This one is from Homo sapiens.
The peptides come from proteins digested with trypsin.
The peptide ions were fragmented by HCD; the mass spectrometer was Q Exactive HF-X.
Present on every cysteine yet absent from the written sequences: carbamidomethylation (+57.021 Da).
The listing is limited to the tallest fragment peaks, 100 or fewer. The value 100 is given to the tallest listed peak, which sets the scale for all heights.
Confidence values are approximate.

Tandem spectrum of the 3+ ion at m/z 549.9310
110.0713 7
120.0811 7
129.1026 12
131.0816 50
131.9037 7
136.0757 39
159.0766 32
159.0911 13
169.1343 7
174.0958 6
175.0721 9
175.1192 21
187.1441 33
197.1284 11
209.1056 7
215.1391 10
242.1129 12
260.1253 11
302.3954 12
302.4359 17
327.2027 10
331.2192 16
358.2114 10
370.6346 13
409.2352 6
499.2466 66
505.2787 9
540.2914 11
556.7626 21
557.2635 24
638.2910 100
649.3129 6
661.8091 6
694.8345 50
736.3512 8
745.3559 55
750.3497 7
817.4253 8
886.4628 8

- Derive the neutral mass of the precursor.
  Using (m/z − 1.00728) × 3, the mass is 1646.771 Da.

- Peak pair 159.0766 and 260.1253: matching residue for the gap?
  That is a gap of 101.0487, so it matches threonine (T) (residue mass 101.0477).

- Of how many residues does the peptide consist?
  Number of residues: 13.

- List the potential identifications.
  SATLYDYYNPERR, 99%

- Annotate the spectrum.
  y9++	638.2910
y7++	499.2466
y11++	745.3559
a2	131.0816
y10++	694.8345
immonium Y	136.0757
internal TL-CO	187.1441
b2	159.0766
y8++ isotope	557.2635
y8++	556.7626
y1	175.1192
y2	331.2192
b3-H2O	242.1129
internal TL-H2O	197.1284
y4-NH3	540.2914
b3	260.1253
internal TL	215.1391
y11-H2O++	736.3512

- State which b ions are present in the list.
  b2 and b3.

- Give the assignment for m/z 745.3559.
  m/z: 745.3559 | Ion: y11++ | Description: the last 11 residues (TLYDYYNPERR), charge 2+